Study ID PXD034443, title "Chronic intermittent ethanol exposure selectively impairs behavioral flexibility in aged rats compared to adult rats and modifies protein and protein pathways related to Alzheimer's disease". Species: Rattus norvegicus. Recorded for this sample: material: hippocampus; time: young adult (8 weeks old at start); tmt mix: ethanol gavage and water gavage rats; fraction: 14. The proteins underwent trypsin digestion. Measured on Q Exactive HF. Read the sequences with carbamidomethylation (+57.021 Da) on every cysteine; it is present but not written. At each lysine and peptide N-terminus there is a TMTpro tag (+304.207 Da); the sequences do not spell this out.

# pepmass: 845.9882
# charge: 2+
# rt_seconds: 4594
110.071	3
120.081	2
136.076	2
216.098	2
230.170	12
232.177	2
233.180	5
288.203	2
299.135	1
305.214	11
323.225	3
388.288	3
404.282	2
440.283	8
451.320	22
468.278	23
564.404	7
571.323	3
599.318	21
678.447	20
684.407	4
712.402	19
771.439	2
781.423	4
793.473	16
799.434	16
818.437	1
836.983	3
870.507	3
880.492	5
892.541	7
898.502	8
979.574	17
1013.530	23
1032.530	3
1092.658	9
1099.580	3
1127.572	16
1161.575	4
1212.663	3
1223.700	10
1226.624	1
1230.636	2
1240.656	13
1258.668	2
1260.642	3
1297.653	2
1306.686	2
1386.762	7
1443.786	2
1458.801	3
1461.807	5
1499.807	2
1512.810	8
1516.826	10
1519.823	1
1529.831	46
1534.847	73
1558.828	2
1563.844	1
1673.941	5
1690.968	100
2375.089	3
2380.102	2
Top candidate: YMLSVDNLK 0.99
Modified residues: only the fixed ones | Calculated mass: 1689.9621 Da | Precursor mass error: -0.1 ppm | Intensity explained: 63% | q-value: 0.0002 | Protein's organism: Rattus norvegicus
Identified fragments: 136.076 [imm. Y]; 305.214 [whole tag]; 440.283 [a1]; 451.320 [y1]; 468.278 [b1]; 564.404 [y2]; 571.323 [a2]; 599.318 [b2]; 678.447 [y3]; 684.407 [a3]; 712.402 [b3]; 771.439 [a4]; 781.423 [b4-H2O]; 793.473 [y4]; 799.434 [b4]; 836.983 [precursor-H2O²⁺]; 870.507 [a5]; 880.492 [b5-H2O]; 892.541 [y5]; 898.502 [b5]; 979.574 [y6]; 1013.530 [b6]; 1092.658 [y7]; 1099.580 [a7]; 1127.572 [b7]; 1212.663 [a8]; 1223.700 [y8]; 1240.656 [b8]; 1690.968 [precursor]